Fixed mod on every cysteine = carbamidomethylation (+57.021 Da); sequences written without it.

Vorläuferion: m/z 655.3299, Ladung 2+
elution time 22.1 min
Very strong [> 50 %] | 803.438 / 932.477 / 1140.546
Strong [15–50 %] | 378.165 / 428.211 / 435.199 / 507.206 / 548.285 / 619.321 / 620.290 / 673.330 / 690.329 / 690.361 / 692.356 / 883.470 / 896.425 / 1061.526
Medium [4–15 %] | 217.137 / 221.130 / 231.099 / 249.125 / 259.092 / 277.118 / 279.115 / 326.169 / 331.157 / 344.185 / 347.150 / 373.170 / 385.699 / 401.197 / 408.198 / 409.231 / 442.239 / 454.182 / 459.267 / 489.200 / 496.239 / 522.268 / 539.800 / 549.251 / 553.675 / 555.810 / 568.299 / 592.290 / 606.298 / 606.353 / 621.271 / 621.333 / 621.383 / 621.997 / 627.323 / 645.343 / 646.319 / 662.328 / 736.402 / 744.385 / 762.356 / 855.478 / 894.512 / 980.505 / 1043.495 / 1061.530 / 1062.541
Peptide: TFEELAAIMER
Confidence in the match: 90%
Modified residues: none; Calculated mass: 1308.6384 Da; Mass error: +5.2 ppm; Bonds covered: 7 of 10; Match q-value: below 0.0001; Source protein: Probable endonuclease 4 (nfo, B2UQE3); Protein's organism: Akkermansia muciniphila; Measured neutral mass: 1308.645 Da
Peaks accounted for: 221.130 a2, 249.125 b2, 378.165 b3, 435.199 y3, 489.200 b4-H2O, 507.206 b4, 522.268 y9-H2O 2+, 548.285 y4, 619.321 y5, 620.290 b5, 646.319 parent-H2O 2+, 673.330 b6-H2O, 690.361 y6, 762.356 b7, 803.438 y7, 932.477 y8, 1061.530 y9
Apparently also in the isolation window: VAPFFSLCDVR (2+, m/z 655.83): 662.328 y5, 896.425 y7, 1043.495 y8, 1140.546 y9

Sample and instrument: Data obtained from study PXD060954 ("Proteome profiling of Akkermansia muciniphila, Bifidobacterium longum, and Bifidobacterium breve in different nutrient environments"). Sample organism: Akkermansia muciniphila ATCC BAA-835. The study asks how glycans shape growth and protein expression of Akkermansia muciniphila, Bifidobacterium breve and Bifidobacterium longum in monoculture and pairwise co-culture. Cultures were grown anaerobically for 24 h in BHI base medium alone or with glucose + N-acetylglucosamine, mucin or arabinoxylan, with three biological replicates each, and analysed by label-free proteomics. Recorded for this sample: strain: ATCC BAA-835; treatment: monoculture; medium: BHI base medium; material: cell pellet; time: 24 h. Digestion protease: trypsin. Measurements were performed with timsTOF Pro as the instrument.